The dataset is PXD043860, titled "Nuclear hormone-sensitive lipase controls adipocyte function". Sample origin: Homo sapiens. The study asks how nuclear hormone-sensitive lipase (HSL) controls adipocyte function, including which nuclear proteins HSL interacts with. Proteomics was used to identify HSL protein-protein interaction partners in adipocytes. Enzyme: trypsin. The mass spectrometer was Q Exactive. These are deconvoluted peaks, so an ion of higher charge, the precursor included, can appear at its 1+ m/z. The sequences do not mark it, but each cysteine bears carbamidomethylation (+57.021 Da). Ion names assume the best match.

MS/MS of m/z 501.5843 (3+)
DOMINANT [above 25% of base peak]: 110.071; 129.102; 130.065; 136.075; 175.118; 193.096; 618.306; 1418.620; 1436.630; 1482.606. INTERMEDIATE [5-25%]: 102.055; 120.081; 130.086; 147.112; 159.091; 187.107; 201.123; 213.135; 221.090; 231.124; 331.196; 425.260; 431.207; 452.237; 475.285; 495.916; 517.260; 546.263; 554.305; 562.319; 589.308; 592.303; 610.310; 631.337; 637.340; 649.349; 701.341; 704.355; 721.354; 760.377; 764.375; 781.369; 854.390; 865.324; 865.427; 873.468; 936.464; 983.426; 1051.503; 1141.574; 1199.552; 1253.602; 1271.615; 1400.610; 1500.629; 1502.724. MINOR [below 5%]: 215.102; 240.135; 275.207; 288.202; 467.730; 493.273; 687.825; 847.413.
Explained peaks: 102.055 Imm-E, 110.071 Imm-H, 129.102 y1-H2O, 130.086 y1-NH3, 147.112 y1, 159.091 Imm-W, 275.207 y2, 452.237 b3, 475.285 y4, 562.319 y5, 631.337 y6-H2O, 649.349 y6, 687.825 y11^2, 721.354 b5-H2O, 764.375 y7, 847.413 y8-H2O, 854.390 b6, 865.427 y8, 1051.503 y9, 1502.724 precursor
Leading candidate: KHWWTDSSAEKK
Chance of being right: 99%
Chemical formula: C68H99N19O20; Theoretical neutral mass: 1501.7314 Da; Bonds covered: 9 of 11; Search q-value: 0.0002; Protein match: Collagen alpha-1(III) chain (COL3A1, P02461); Organism: Homo sapiens; Observed mass: 1501.731 Da; Order not fixed by the main ion series: H2-W3, A9-E10